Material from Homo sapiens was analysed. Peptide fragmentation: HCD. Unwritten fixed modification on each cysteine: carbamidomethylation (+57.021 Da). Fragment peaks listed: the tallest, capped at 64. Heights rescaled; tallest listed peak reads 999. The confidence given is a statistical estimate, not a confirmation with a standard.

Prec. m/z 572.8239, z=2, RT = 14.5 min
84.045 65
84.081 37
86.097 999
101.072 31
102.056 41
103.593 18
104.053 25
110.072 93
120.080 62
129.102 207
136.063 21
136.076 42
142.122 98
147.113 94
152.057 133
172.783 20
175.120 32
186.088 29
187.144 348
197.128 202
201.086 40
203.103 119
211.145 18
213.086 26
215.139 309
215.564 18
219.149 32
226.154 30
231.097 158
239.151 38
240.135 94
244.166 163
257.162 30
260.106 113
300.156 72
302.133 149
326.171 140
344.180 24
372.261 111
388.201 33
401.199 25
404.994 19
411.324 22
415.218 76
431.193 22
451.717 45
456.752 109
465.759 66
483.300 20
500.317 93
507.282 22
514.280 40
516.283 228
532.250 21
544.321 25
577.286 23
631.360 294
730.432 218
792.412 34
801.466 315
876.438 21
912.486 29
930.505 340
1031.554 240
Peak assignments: {"147.113": "y1+ +K", "244.166": "y2+ +P", "372.261": "y3+ +K", "500.317": "y4+ +Q", "631.360": "y5+ +M", "730.432": "y6+ +V", "801.466": "y7+ +A", "930.505": "y8+ +E", "465.759": "y8++", "1031.554": "y9+ +T", "516.283": "y9++", "215.139": "b2+ +IT", "344.180": "b3+ +E", "415.218": "b4+ +A", "514.280": "b5+ +V", "129.102": "y1-H2O+", "226.154": "y2-H2O+", "483.300": "y4-NH3+", "912.486": "y8-H2O+", "456.752": "y8-H2O++", "507.282": "y9-H2O++", "197.128": "b2-H2O+", "326.171": "b3-H2O+", "187.144": "a2+", "201.086": "EA internal", "203.103": "TE-CO internal", "213.086": "TE-H2O internal", "231.097": "TE internal", "257.162": "QK internal", "260.106": "MQ internal", "300.156": "EAV internal", "302.133": "TEA internal", "388.201": "MQK internal", "431.193": "EAVM internal", "84.045": "immonium E-H2O", "84.081": "immonium K-NH3", "86.097": "immonium L/I", "101.072": "immonium Q", "102.056": "immonium E", "104.053": "immonium M"}
What it could be:
1. ITEAVMQKPK, probability 0.99
PTMs: none | Calculated monoisotopic mass: 1143.6322 Da | Precursor mass error: +0.9 ppm | Intensity explained: 85% | Source protein: Ral GTPase-activating protein subunit alpha-2 (RALGAPA2, Q2PPJ7) | Residues: 573-582